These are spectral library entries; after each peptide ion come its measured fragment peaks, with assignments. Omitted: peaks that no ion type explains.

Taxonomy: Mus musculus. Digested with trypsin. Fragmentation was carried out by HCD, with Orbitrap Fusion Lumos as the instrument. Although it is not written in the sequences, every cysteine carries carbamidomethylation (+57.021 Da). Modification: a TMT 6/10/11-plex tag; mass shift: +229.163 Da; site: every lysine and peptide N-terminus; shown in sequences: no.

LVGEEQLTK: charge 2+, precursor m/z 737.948
230.170 | 100 "tag ion"
315.260 | 34 "a1"
343.255 | 65 "b1"
376.276 | 34 "y1"
414.328 | 9 "a2"
442.323 | 35 "b2"
477.324 | 36 "y2"
499.345 | 12 "b3"
590.409 | 26 "y3"
600.393 | 13 "a4"
628.388 | 29 "b4"
701.440 | 6 "y4-NH3"
718.467 | 22 "y4"
728.944 | 15 "p-H2O++"
729.436 | 17 "p-NH3++"
757.430 | 33 "b5"
829.499 | 5 "y5-H2O"
847.510 | 21 "y5"
857.494 | 12 "a6"
885.489 | 46 "b6"
970.578 | 6 "a7"
976.552 | 9 "y6"
998.573 | 27 "b7"
1033.573 | 57 "y7"
1081.611 | 5 "b8-H2O"
1099.620 | 14 "b8"
1132.642 | 51 "y8"
How sure: 99%

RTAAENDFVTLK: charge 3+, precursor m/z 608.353
120.081 | 12 "imm(F)"
230.170 | 7 "tag ion"
376.276 | 28 "y1"
379.722 | 5 "b5++"
436.743 | 6 "b6++"
485.251 | 2 "b7-H2O++"
485.744 | 5 "b7-NH3++"
489.360 | 21 "y2"
494.257 | 100 "b7++"
541.330 | 4 "b3-NH3"
567.791 | 19 "b8++"
590.408 | 47 "y3"
602.349 | 2 "p-H2O+++"
612.367 | 6 "b4-NH3"
617.325 | 6 "b9++"
658.843 | 5 "b10-H2O++"
667.849 | 2 "b10++"
689.476 | 16 "y4"
741.410 | 4 "b5-NH3"
758.436 | 3 "b5"
836.544 | 8 "y5"
872.479 | 3 "b6"
970.480 | 8 "b7-NH3"
987.506 | 35 "b7"
1106.578 | 2 "a8"
1117.548 | 2 "b8-NH3"
1134.574 | 9 "b8"
How sure: 99%

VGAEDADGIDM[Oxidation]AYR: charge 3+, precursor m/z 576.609
136.076 | 6 "imm(Y)"
158.092 | 6 "y1-NH3"
159.076 | 7 "int. DA-CO"
175.119 | 28 "y1"
187.071 | 8 "int. DA"
230.170 | 24 "tag ion"
301.244 | 9 "a1"
321.156 | 9 "y2-NH3"
329.239 | 12 "b1"
338.183 | 10 "y2"
386.260 | 19 "b2"
409.220 | 12 "y3"
429.302 | 12 "a3"
457.297 | 48 "b3"
492.257 | 27 "y4-CH4SO"
556.254 | 9 "y4"
558.345 | 10 "a4"
586.340 | 36 "b4"
607.283 | 62 "y5-CH4SO"
671.282 | 31 "y5"
683.355 | 6 "b5-H2O"
701.366 | 100 "b5"
720.367 | 6 "y6-CH4SO"
772.403 | 11 "b6"
777.388 | 24 "y7-CH4SO"
887.430 | 19 "b7"
892.415 | 13 "y8-CH4SO"
944.451 | 25 "b8"
945.453 | 25 "b8 13C"
How sure: 99%

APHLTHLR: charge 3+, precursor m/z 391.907
158.092 | 3 "y1-NH3"
175.119 | 23 "y1"
207.124 | 7 "int. PH-CO"
213.134 | 8 "y3++"
221.103 | 4 "int. TH-H2O"
223.155 | 6 "int. HL-CO"
230.170 | 24 "tag ion"
235.119 | 5 "int. PH"
239.114 | 20 "int. TH"
251.150 | 10 "int. HL"
268.163 | 7 "b3++"
271.176 | 4 "y2-NH3"
273.212 | 17 "a1"
288.203 | 10 "y2"
301.207 | 100 "b1"
334.187 | 4 "int. HLT-H2O"
352.198 | 11 "int. HLT"
388.729 | 3 "y6++"
398.260 | 42 "b2"
408.235 | 6 "y3-NH3"
425.262 | 11 "y3"
507.324 | 14 "a3"
508.299 | 3 "y4-H2O"
509.282 | 4 "y4-NH3"
526.309 | 31 "y4"
535.318 | 23 "b3"
621.382 | 5 "y5-H2O"
639.393 | 16 "y5"
How sure: 99%